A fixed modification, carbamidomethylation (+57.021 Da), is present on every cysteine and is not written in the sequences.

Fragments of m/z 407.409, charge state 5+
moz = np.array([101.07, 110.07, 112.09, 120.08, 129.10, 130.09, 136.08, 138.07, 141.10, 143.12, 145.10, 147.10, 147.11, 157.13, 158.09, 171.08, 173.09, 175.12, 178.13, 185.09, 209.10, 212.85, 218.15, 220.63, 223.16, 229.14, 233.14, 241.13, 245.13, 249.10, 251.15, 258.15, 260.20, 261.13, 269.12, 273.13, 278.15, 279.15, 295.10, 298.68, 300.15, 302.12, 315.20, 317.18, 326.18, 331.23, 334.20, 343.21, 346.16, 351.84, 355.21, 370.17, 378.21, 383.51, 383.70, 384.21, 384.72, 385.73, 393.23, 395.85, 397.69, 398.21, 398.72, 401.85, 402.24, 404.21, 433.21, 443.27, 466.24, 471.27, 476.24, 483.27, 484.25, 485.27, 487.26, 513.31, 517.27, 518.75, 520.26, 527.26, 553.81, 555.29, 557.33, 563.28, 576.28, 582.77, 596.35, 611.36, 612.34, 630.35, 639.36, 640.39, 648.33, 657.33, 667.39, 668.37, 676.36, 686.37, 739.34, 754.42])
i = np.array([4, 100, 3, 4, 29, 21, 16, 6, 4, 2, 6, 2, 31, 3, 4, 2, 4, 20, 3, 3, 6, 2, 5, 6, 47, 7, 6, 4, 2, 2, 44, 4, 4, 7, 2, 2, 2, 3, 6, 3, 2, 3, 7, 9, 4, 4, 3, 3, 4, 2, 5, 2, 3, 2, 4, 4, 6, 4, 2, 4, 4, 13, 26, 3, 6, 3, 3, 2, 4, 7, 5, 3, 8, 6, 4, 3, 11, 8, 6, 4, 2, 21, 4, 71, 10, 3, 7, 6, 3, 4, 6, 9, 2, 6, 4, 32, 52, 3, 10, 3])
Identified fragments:
147.11 y1 +K
218.15 y2 +A
355.21 y3 +H
483.27 y4 +Q
596.35 y5 +L
298.68 y5^2
667.39 y6 +A
334.20 y6^2
384.72 y7^2 +T
520.26 b4
397.69 b6^2 +HH
433.21 b7^2 +A
518.75 b9^2 +GN
346.16 b9^3
582.77 b10^2 +Q
129.10 y1-H2O
130.09 y1-NH3
466.24 y4-NH3
269.12 b2-NH3
258.15 a2
101.07 imm. Q
110.07 imm. H
112.09 imm. R-NH3
Call: ERPHHHAGNQTTALQHAK, 99%
PTMs: none
Chemical formula: C85H133N33O26
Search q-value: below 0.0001
From protein: Nebulin (Neb, A0A571BF58)
Position in protein: 5927-5944
Taxon: Mus musculus
Precursor neutral mass: 2032.009 Da
Order not fixed by the main ion series: E1-H4, G8-N9

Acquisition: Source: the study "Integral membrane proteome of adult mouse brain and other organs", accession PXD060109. The origin of the sample is Mus musculus. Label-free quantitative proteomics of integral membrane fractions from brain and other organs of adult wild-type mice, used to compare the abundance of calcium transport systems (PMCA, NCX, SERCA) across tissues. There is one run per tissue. Conditions of this sample: genotype: wild type; material: skeletal muscle; extract: integral membrane fraction (carbonate-extracted); time: adult. Cleaved with trypsin.